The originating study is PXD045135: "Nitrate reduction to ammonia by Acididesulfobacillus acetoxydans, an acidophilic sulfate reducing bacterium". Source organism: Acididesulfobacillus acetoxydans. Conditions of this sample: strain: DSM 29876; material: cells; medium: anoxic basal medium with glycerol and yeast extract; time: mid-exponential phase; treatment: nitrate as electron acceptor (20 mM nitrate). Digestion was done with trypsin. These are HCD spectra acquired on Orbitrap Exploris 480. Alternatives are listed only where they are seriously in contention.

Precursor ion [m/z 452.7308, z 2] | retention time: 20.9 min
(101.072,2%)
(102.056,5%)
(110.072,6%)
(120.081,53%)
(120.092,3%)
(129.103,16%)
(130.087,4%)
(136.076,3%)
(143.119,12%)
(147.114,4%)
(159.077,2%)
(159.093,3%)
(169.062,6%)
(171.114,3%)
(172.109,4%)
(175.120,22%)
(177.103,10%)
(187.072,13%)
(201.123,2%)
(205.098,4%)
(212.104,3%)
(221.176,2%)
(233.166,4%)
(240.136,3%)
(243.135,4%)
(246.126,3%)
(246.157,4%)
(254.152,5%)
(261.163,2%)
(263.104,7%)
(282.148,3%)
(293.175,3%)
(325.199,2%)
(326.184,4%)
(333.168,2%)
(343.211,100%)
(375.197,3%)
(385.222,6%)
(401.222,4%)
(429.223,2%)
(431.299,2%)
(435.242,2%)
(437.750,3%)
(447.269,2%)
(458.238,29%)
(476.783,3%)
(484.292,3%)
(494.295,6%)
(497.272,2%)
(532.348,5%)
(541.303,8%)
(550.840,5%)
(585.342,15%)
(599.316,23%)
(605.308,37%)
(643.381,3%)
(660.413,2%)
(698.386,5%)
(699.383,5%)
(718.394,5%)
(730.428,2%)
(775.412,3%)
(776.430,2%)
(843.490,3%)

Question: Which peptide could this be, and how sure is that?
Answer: EGLFDPAR 99%

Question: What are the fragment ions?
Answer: 102.056 [a1]; 120.081 [imm F]; 143.119 [int(GL-CO)]; 159.077 [a2]; 169.062 [b2-H2O]; 171.114 [int(GL)]; 175.120 [y1]; 187.072 [b2]; 233.166 [int(LF-CO)]; 246.157 [y2]; 261.163 [int(LF)]; 263.104 [int(FD)]; 282.148 [b3-H2O]; 325.199 [y3-H2O]; 326.184 [y3-NH3]; 343.211 [y3]; 458.238 [y4]; 605.308 [y5]; 718.394 [y6]; 775.412 [y7]
Probable second peptide in the scan: RIDVDVQTGKVK, charge 3, m/z 453.27; its peaks: 147.114 [y1]; 385.222 [b3]; 431.299 [y4]; 484.292 [b4]; 532.348 [y5]; 599.316 [b5]; 698.386 [b6]